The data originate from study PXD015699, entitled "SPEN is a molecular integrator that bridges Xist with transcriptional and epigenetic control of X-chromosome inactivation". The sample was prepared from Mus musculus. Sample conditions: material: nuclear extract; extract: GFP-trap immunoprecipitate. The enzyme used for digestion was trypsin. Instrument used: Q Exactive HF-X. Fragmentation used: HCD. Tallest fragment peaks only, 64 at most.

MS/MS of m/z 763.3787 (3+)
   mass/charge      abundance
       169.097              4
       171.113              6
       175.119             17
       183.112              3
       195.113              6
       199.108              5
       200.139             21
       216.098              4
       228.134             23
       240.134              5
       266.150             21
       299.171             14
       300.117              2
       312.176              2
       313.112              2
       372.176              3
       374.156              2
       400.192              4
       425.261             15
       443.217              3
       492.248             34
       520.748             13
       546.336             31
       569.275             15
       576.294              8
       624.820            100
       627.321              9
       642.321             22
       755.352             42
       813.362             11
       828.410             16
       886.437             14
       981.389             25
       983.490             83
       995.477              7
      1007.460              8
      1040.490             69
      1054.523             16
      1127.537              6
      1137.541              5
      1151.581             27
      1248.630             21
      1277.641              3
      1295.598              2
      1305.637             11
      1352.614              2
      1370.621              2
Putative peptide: NLAPHHASPDPPAPTSASDLHR [99%]
Modified residues: none | Theoretical neutral mass: 2287.1094 Da | Error: +2.1 ppm | Cleavages seen: 12 of 21 | Species: Mus musculus | Precursor neutral mass: 2287.114 Da
Fragment assignments:
* 175.119 = y1
* 312.176 = y2
* 425.261 = y3
* 627.321 = y5
* 886.437 = y8
* 983.490 = y9
* 492.248 = y9^2
* 1054.523 = y10
* 1151.581 = y11
* 576.294 = y11^2
* 1248.630 = y12
* 624.820 = y12^2
* 995.477 = y19^2
* 228.134 = b2
* 299.171 = b3
* 828.410 = b8
* 1040.490 = b10
* 520.748 = b10^2
* 1137.541 = b11
* 569.275 = b11^2
* 1305.637 = b13
* 200.139 = a2
* 1277.641 = a13
* 169.097 = internal-AP
* 171.113 = internal-PT-CO
* 195.113 = internal-PP
* 199.108 = internal-PT
* 266.150 = internal-PPA
* 300.117 = internal-SPD
* 372.176 = internal-PHH
* 443.217 = internal-APHH